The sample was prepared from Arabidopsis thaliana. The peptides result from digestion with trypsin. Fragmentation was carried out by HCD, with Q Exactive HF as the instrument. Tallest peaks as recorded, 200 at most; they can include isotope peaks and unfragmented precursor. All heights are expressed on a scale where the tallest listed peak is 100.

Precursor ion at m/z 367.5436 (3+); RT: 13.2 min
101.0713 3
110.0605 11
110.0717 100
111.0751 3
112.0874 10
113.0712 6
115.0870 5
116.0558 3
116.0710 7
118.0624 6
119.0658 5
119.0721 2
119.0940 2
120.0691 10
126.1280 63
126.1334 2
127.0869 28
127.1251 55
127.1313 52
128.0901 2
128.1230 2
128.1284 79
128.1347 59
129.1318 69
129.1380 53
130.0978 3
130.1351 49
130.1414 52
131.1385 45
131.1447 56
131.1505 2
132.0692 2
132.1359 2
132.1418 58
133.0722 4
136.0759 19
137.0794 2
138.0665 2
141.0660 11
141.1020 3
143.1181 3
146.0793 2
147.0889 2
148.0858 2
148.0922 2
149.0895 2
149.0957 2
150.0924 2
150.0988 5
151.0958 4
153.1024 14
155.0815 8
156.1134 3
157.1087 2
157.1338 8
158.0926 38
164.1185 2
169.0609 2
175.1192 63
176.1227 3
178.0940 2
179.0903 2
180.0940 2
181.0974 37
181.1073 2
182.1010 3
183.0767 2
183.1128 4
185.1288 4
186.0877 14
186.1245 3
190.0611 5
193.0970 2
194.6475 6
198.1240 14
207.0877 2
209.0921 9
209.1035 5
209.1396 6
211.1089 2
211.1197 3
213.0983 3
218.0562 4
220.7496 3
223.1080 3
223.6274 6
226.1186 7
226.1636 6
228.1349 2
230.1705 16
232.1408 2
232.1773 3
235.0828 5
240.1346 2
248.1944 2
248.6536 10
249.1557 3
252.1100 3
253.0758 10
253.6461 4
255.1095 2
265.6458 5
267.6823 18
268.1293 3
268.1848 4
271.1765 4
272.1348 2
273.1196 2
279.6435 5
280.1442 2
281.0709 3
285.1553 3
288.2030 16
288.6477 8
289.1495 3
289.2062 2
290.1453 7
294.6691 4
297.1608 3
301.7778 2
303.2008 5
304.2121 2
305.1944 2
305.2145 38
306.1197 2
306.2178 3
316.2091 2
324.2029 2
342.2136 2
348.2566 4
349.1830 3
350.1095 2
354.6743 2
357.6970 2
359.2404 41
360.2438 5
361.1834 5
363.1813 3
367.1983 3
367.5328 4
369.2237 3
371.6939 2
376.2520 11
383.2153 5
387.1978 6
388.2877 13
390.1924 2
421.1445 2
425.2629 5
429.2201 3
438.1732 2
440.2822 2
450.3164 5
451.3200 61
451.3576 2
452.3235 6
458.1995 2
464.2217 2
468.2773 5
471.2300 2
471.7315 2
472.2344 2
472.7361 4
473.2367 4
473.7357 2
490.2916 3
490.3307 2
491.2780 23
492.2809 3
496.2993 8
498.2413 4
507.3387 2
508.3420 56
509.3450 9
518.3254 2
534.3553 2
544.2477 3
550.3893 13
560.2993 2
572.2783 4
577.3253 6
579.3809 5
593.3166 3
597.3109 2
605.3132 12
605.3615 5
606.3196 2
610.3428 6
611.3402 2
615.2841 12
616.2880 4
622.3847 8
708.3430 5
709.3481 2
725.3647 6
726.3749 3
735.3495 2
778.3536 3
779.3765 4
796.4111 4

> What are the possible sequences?
[TMTpro]-ADNHAIR [99%]

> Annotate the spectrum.
Imm-H = 110.0717; tag reporter = 128.1284; tag reporter = 129.1318; y1 = 175.1192; tag reporter = 126.1280; tag reporter = 128.1347; tag reporter = 132.1418; tag reporter = 131.1447; tag reporter = 127.1251; tag reporter = 129.1380; tag reporter = 127.1313; tag reporter = 130.1414; tag reporter = 130.1351; tag reporter = 131.1385; y3 = 359.2404; tag ion = 305.2145; y1-NH3 = 158.0926; b2 = 491.2780; y2 = 288.2030; b1 = 376.2520; y4++ = 248.6536; Imm-R-NH3 = 112.0874; y4 = 496.2993; y6 = 725.3647; y5 = 610.3428; a3 = 577.3253; y3 M+1 = 360.2438; y6-NH3 = 708.3430; y2-NH3 = 271.1765; a1 = 348.2566; Imm-H M+1 = 111.0751; y1 M+1 = 176.1227; b2 M+1 = 492.2809; y4++ M+1 = 249.1557; y5-NH3 = 593.3166; y5-NH3++ = 297.1608; tag ion M+1 = 306.2178; y6-NH3++ = 354.6743; y6-NH3 M+1 = 709.3481; y2 M+1 = 289.2062; tag reporter = 128.1230; y3-NH3 = 342.2136; b4++ = 371.6939; tag reporter = 126.1334; int. DNHA = 438.1732; tag reporter = 131.1505; tag reporter = 132.1359; y1-H2O = 157.1087

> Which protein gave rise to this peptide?
Epimerase family protein SDR39U1 homolog, chloroplastic (GC1, Q9SJU9), residues 67 to 73; the same sequence is also encoded elsewhere (other genes: 1).